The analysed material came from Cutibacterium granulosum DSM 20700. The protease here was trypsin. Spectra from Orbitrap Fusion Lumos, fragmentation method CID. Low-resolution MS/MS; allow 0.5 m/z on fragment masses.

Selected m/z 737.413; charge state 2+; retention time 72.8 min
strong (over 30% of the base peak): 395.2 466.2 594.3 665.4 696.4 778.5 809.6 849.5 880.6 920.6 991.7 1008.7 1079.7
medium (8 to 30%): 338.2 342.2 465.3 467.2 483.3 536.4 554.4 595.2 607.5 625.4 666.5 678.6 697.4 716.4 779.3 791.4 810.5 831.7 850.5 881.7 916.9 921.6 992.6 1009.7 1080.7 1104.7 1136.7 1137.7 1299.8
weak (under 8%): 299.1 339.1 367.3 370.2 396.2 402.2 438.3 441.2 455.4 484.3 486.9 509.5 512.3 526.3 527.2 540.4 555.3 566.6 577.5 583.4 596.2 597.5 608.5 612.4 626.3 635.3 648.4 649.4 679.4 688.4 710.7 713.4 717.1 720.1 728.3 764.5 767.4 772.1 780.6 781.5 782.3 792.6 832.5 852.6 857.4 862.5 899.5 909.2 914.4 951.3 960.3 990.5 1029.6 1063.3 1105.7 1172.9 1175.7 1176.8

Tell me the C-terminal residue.
It is arginine (R).

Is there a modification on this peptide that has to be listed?
No reportable modification.

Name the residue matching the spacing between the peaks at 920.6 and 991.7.
Observed difference: 71.1. Matching residue: alanine (A). Residue mass: 71.0.

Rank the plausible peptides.
GIGAAIAAALAQAGYR, probability 99%

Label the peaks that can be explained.
338.2 is y2+, 342.2 is a5+, 370.2 is b5+, 395.2 is y3+, 396.2 is y3+ M+1, 455.4 is a6+, 465.3 is b6-H2O+, 466.2 is y4+, 467.2 is y4+ M+1, 483.3 is b6+, 484.3 is b6+ M+1, 526.3 is a7+, 536.4 is b7-H2O+, 554.4 is b7+, 555.3 is b7+ M+1, 594.3 is y5+, 595.2 is y5+ M+1, 597.5 is a8+, 607.5 is b8-H2O+, 608.5 is b8-H2O+ M+1, 625.4 is b8+, 626.3 is b8+ M+1, 648.4 is y6-NH3+, 649.4 is y6-NH3+ M+1, 665.4 is y6+, 666.5 is y6+ M+1, 696.4 is b9+, 697.4 is b9+ M+1, 778.5 is y7+, 779.3 is y7+ M+1, 791.4 is b10-H2O+, 792.6 is b10-H2O+ M+1, 809.6 is b10+, 810.5 is b10+ M+1, 849.5 is y8+, 850.5 is y8+ M+1, 862.5 is b11-H2O+, 880.6 is b11+, 881.7 is b11+ M+1, 920.6 is y9+, 921.6 is y9+ M+1, 991.7 is y10+, 992.6 is y10+ M+1, 1008.7 is b12+, 1009.7 is b12+ M+1, 1079.7 is b13+, 1080.7 is b13+ M+1, 1104.7 is y11+, 1105.7 is y11+ M+1, 1136.7 is b14+, 1137.7 is b14+ M+1, 1175.7 is y12+, 1176.8 is y12+ M+1, 1299.8 is b15+

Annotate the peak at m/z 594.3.
m/z 594.3 represents y5+, namely the last 5 residues (QAGYR), charge 1+.

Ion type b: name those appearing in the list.
b5, b6, b7, b8, b9, b10, b11, b12, b13, b14 and b15.

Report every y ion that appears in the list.
y2, y3, y4, y5, y6, y7, y8, y9, y10, y11 and y12.